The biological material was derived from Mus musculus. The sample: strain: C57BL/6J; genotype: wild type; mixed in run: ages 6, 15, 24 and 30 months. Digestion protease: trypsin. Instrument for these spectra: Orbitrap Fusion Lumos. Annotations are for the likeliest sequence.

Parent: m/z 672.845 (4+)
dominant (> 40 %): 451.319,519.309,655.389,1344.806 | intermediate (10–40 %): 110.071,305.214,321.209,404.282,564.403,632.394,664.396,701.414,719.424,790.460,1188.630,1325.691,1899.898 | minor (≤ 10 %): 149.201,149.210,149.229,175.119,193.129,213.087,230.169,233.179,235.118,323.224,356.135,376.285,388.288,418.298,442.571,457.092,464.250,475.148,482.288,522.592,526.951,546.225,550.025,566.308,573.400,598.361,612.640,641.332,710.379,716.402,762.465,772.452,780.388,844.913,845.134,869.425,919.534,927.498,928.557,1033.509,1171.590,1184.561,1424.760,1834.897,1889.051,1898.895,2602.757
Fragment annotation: 110.07 -> immonium H, 213.09 -> int. PD, 305.21 -> whole tag, 356.14 -> int. W(diox)H, 376.29 -> a(1), 404.28 -> b(1), 442.57 -> y(8)³⁺, 451.32 -> y(1), 475.15 -> int. PDM(ox)D, 519.31 -> b(2), 564.40 -> y(2), 566.31 -> y(6)²⁺, 632.39 -> b(3), 701.41 -> b(4)-H2O, 719.42 -> b(4), 762.47 -> a(5), 772.45 -> b(5)-H2O, 790.46 -> b(5), 919.53 -> y(4), 1188.63 -> y(7), 1325.69 -> y(8), 1424.76 -> y(9), 1834.90 -> y(13)-CH4SO, 1898.90 -> y(13)
Top candidate: (tmtpro)-VDISAPDM(ox)DVHGPDW(diox)HLK(tmtpro) - favoured, 65% or (tmtpro)-VDISAP(ox)DMDVHGPDW(diox)HLK(tmtpro) - outside chance, 20%
Source protein: AHNAK nucleoprotein (Ahnak, E9Q616)
Observed mass: 2687.351 Da